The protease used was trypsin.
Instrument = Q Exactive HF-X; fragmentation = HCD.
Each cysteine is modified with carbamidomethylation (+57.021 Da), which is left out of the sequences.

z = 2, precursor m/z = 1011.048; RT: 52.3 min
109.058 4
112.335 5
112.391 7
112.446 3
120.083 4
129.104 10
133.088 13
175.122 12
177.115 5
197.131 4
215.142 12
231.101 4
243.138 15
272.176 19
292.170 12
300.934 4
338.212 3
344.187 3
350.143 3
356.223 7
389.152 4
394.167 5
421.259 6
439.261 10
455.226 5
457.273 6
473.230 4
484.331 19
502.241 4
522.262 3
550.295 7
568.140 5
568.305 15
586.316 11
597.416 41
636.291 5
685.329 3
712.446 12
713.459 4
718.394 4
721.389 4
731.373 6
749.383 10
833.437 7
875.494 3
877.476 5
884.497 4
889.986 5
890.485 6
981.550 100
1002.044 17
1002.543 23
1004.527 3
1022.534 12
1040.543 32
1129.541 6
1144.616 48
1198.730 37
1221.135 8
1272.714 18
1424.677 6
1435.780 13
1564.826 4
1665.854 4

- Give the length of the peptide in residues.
  Residue count: 17.

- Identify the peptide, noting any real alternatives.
    ELLTEYKYPGDDIPVIR (very strong, 99%)

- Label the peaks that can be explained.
  y1+ (175.122) | y4+ (484.331) | y5+ (597.416) | y6+ (712.446) | y8+ (884.497) | y9+ (981.550) | y10+ (1144.616) | y11+ (1272.714) | y12+ (1435.780) | y12++ (718.394) | y13+ (1564.826) | y14++ (833.437) | y15++ (889.986) | b2+ (243.138) | b3+ (356.223) | b4+ (457.273) | b5+ (586.316) | b6+ (749.383) | b7+ (877.476) | b8+ (1040.543) | b12+ (1424.677) | b3-H2O+ (338.212) | b4-H2O+ (439.261) | b5-H2O+ (568.305) | b6-H2O+ (731.373) | b8-H2O+ (1022.534) | a2+ (215.142) | a6+ (721.389) | prec-H2O++ (1002.044) | prec-NH3++ (1002.543) | internal-PV (197.131) | internal-TE (231.101) | internal-YK (292.170) | internal-LTE (344.187) | internal-TEY (394.167) | internal-TEYK (522.262) | y15++ M+1 (890.485)

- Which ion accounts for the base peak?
  m/z: 981.550 | Ion: y9+ | Description: the last 9 residues (PGDDIPVIR), charge 1+

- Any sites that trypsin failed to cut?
  1, after K7.

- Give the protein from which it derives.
  Elongation factor Tu (tuf, A0AAW8R7R3, Carnobacterium divergens), residues 156 to 172.